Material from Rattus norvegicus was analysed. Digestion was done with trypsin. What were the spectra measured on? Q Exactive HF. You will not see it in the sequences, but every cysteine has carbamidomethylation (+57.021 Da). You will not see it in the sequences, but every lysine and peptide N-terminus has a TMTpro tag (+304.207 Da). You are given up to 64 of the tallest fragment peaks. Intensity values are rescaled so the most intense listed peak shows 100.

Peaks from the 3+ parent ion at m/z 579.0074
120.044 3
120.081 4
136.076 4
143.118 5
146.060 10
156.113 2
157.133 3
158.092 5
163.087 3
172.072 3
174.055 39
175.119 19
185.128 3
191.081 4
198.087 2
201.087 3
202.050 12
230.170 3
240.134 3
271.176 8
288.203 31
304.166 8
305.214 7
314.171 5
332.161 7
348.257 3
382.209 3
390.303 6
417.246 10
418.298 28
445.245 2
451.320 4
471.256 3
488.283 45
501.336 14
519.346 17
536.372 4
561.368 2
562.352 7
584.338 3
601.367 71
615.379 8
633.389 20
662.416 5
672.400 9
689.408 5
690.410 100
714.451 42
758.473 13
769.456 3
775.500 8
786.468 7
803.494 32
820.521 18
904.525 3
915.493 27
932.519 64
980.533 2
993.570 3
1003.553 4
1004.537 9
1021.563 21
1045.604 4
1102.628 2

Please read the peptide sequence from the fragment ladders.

In neutral form, the 3+ precursor at m/z 579.0074 has a mass of 1734.000 Da.

y series, reading in from the C-terminus, initial value water plus a proton (19.018):
y1 175.119: +156.101 = R
y2 288.203: +113.084 = L/I
y3 417.246: +129.043 = E
y4 488.283: +71.037 = A
y5 601.367: +113.084 = L/I
y6 714.451: +113.084 = L/I
y? 932.519: +218.068 = a gap, perhaps A + M(+15.99), or M + S
y? 1045.604: +113.085 = L/I
y? 1102.628: +57.024 = G
Last y ion to whole peptide (MH+): 632.38 = a gap (residues unknown)

With a proton (1.007) as the starting point, the b ladder from the N-terminus reads:
b1 418.298: +417.291 = L/I with the terminal +304.21
b2 519.346: +101.048 = T
b3 633.389: +114.043 = N
b4 690.410: +57.021 = G
b5 803.494: +113.084 = L/I
b? 1021.563: +218.069 = a gap, perhaps A + M(+15.99), or M + S

Reading, N- to C-terminus: LTNGL[218.069 Da]LLAELR (unresolved stretches are given as masses). Read L as L or I.

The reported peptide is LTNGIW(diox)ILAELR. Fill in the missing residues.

W(diox) accounts for the 218.069 gap (calc. 218.069).
The peptide's calculated mass is 1734.000 Da.

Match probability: 90%
Assigned peaks:
157.133 internal-LA-CO
158.092 y1-NH3
172.072 internal-NG
175.119 y1
185.128 internal-LA
201.087 internal-AE
271.176 y2-NH3
288.203 y2
304.166 internal-IW(diox)-CO
305.214 intact tag
314.171 internal-LAE
332.161 internal-IW(diox)
390.303 a1
417.246 y3
418.298 b1
445.245 internal-IW(diox)I
471.256 y4-NH3
488.283 y4
501.336 b2-H2O
519.346 b2
584.338 y5-NH3
601.367 y5
615.379 b3-H2O
633.389 b3
662.416 a4
672.400 b4-H2O
690.410 b4
714.451 y6
775.500 a5
786.468 b5-NH3
803.494 b5
915.493 y7-NH3
932.519 y7
993.570 a6
1003.553 b6-H2O
1004.537 b6-NH3
1021.563 b6
1045.604 y8
1102.628 y9